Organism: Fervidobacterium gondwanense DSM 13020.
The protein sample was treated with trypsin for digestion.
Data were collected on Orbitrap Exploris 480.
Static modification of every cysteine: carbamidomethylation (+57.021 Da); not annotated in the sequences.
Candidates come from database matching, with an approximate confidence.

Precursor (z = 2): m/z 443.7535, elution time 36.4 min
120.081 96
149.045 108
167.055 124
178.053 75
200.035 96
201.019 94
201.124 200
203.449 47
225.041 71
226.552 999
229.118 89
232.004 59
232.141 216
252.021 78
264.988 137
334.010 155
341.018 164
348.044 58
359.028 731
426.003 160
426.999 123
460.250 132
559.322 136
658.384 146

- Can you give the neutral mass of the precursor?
  885.492 Da. Working: subtract the proton mass 1.00728 from the m/z, then multiply by 2.

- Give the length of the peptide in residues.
  Residue count: 8.

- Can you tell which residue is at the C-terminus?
  Arginine, symbol R.

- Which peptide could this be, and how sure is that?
  * EVVVLN[Deamidated]GR (near certain)

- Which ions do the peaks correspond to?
  y2 232.141, y4 460.250, y5 559.322, y6 658.384, b2 229.118, a2 201.124

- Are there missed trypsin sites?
  No missed sites.

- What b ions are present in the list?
  b2.

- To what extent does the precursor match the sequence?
  Theoretical m/z = 443.7533, thus error = +0.5 ppm.

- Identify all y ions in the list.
  y2, y4, y5 and y6.